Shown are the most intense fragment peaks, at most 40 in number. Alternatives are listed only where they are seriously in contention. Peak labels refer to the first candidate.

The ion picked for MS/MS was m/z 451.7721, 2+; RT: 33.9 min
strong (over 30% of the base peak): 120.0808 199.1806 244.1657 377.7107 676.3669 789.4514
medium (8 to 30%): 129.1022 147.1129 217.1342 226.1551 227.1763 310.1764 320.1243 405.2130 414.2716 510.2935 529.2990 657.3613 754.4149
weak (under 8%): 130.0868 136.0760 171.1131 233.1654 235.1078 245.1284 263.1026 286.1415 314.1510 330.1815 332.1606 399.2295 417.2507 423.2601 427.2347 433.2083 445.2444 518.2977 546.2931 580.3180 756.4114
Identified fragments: 147.1129 -> y1+ +K, 244.1657 -> y2+ +P, 414.2716 -> y4+ +GL, 529.2990 -> y5+ +D, 676.3669 -> y6+ +F, 789.4514 -> y7+ +L, 227.1763 -> b2+ +LL, 546.2931 -> b5+ +FDG, 129.1022 -> y1-H2O+, 130.0868 -> y1-NH3+, 226.1551 -> y2-H2O+, 199.1806 -> a2+, 518.2977 -> a5+, 171.1131 -> GL internal, 235.1078 -> FD-CO internal, 263.1026 -> FD internal, 286.1415 -> DGL internal, 320.1243 -> FDG internal, 433.2083 -> LFDG internal, 120.0808 -> imm. F
Possible peptides:
- LLFDGLPK (0.99)
Modified residues: none; Molecular formula: C44H71N9O11; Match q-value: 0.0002; Protein match: UDP-N-acetylmuramoyl-L-alanyl-D-glutamate--2,6-diaminopimelate ligase (murE, F0RDS9); Residues whose order the peaks leave open: none
Apparently also in the isolation window: FPFSIYK, charge 2, m/z 451.25; its peaks: 245.1284 -> b2+, 310.1764 -> y2+, 423.2601 -> y3+, 510.2935 -> y4+, 657.3613 -> y5+, 754.4149 -> y6+

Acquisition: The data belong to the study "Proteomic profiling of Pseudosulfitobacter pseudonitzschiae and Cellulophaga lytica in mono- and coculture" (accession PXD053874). Species listed for the study: Cellulophaga lytica and Pseudosulfitobacter pseudonitzschiae. Digestion enzyme: trypsin. Measured on Orbitrap Exploris 480 (HCD).